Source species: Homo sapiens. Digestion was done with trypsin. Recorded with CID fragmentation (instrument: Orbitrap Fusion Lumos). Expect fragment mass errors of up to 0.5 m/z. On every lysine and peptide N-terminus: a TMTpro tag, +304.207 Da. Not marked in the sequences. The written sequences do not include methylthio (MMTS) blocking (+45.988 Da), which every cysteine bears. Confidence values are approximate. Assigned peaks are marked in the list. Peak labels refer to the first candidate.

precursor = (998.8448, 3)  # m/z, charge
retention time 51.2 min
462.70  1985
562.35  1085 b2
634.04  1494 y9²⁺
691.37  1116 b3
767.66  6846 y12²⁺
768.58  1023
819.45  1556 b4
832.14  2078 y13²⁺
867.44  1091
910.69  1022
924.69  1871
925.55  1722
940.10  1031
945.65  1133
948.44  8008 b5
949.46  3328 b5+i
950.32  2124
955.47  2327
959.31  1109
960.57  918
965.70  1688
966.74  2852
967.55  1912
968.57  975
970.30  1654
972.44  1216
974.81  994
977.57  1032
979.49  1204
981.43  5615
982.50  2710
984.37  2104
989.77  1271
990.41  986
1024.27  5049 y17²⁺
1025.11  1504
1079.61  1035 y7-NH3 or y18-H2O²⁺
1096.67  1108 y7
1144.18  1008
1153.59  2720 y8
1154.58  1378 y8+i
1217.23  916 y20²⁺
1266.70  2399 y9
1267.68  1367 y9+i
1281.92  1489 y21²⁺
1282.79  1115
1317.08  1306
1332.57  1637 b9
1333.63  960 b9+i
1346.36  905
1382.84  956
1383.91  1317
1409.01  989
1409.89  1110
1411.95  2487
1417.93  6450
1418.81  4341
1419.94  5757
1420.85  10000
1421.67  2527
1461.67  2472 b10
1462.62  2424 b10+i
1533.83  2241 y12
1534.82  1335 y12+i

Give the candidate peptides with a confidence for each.
- QEEQEPTGEEPAVLGGDKESTR - confident, 99%

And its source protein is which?
DNA oxidative demethylase ALKBH2 (ALKBH2, Q6NS38), residues 17 to 38.

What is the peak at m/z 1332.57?
What appears at m/z 1332.57 is b9, namely the first 9 residues (QEEQEPTGE), charge 1+.

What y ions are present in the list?
y7, y8, y9, y12, y13, y17, y20 and y21.

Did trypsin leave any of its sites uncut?
1 left uncut: after K18.